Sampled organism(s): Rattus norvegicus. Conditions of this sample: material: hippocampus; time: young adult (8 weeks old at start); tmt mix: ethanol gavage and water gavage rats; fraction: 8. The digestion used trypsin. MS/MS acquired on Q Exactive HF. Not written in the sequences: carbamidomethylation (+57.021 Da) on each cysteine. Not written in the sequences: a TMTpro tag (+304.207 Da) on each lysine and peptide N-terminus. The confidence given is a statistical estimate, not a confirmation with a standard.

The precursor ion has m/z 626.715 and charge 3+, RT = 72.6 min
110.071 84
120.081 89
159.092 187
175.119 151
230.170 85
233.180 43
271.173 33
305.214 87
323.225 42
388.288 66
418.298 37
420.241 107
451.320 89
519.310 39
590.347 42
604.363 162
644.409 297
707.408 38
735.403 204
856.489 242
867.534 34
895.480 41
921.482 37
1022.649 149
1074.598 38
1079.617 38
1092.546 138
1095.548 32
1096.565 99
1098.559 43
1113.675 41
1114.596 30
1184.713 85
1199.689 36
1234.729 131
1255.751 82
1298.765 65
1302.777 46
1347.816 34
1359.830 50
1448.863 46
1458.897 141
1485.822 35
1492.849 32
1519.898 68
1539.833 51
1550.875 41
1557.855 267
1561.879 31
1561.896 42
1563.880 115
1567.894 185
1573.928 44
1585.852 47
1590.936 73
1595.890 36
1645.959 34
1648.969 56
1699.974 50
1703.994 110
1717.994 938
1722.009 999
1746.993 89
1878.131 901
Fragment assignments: 1878.131 -> precursor, 644.409 -> y6, 856.489 -> y8, 175.119 -> y1, 1022.649 -> b4, 1458.897 -> y11, 1234.729 -> b6, 420.241 -> b1, 305.214 -> intact tag, 1590.936 -> b10, 1519.898 -> b9, 1359.830 -> y10, 1448.863 -> b8, 590.347 -> b3, 519.310 -> b2, 1347.816 -> b7
Peptide: DVAKPDLTAALR
Confidence in the match: confident, 99%
Molecular formula: C71[13C]14H146N18[15N]4O24 | Theoretical neutral mass: 1877.1231 Da | Matched intensity: 33% | Peptide ends: one end was not made by the enzyme